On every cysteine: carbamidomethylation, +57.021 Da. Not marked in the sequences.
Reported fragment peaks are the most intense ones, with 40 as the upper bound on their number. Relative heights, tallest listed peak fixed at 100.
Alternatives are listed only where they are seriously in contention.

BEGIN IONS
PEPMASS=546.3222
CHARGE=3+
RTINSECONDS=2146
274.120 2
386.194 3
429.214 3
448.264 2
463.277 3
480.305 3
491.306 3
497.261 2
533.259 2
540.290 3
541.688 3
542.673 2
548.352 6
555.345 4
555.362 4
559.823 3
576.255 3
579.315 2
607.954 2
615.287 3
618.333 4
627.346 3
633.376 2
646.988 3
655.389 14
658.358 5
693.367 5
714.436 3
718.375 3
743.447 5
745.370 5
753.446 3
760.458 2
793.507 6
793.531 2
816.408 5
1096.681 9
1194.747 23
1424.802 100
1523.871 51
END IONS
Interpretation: IVDDVWVVRPLLGR
Posterior probability: 90%
Modifications: none
Chemical formula: C76H125N21O19
Calculated monoisotopic mass: 1635.9461 Da
Bonds covered: 5 of 13
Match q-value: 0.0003
Source protein: Acid phosphatase type 7 (Acp7, Q8BX37)
Residues: 421-434
Taxon: Mus musculus
Measured neutral mass: 1635.945 Da
Peak labels:
y5 555.362
y11++ 655.389
y7-NH3 793.507
y10 1194.747
y12 1424.802
y13 1523.871

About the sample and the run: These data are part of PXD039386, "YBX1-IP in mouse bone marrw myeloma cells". In terms of species, the sample is from Mus musculus. Sample details: material: bone marrow myeloma cells; treatment: immunoprecipitation with anti-YBX1 antibody; extract: YBX1 immunoprecipitate, in-gel trypsin digest. Enzyme used for proteolysis: trypsin. The instrument was Q Exactive HF, and the fragmentation method was CID.